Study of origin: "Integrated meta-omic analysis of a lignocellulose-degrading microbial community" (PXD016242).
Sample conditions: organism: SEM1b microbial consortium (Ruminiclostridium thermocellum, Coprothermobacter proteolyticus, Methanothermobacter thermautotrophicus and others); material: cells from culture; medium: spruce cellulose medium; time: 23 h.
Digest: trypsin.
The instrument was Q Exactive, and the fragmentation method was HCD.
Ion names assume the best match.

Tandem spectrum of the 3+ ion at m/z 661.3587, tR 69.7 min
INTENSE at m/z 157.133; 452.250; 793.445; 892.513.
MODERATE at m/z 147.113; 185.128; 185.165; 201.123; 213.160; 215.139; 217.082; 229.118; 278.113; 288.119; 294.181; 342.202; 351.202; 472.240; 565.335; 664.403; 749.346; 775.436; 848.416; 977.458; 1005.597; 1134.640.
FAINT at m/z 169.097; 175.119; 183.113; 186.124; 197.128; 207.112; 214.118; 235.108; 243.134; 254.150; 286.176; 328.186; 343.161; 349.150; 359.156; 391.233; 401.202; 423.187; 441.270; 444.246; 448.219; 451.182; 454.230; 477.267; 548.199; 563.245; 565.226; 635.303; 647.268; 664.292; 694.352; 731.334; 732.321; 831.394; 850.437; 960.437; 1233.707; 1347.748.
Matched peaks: 147.113 [y1]; 294.181 [y2]; 351.202 [y3]; 452.250 [y4]; 565.335 [y5]; 664.403 [y6]; 793.445 [y7]; 892.513 [y8]; 1005.597 [y9]; 1134.640 [y10]; 1233.707 [y11]; 1347.748 [y12]; 185.128 [b2]; 286.176 [b3]; 401.202 [b4]; 472.240 [b5]; 635.303 [b6]; 749.346 [b7]; 848.416 [b8]; 977.458 [b9]; 775.436 [y7-H2O]; 454.230 [b5-H2O]; 731.334 [b7-H2O]; 732.321 [b7-NH3]; 831.394 [b8-NH3]; 960.437 [b9-NH3]; 157.133 [a2]; 444.246 [a5]; 185.165 [internal-LV-CO]; 186.124 [internal-NV-CO]; 197.128 [internal-IT-H2O]; 201.123 [internal-VE-CO]; 207.112 [internal-AY-CO]; 213.160 [internal-LV]; 214.118 [internal-NV]; 215.139 [internal-IT]; 217.082 [internal-TD]; 229.118 [internal-VE]; 235.108 [internal-AY]; 243.134 [internal-EL]; 278.113 [internal-YN]; 288.119 [internal-TDA]; 328.186 [internal-VEV]; 342.202 [internal-VEL]; 343.161 [internal-NVE]; 349.150 [internal-AYN]; 441.270 [internal-VELV]; 448.219 [internal-AYNV]; 451.182 [internal-TDAY]
ID: AITDAYNVELVEVLTGFK
How sure: 0.99
Could also be: nothing close
Theoretical neutral mass: 1981.0408 Da
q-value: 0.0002
Source protein: Phosphoglucomutase (Cthe_1265, A3DEW8)
Protein positions: 364-381
Measured neutral mass: 1981.054 Da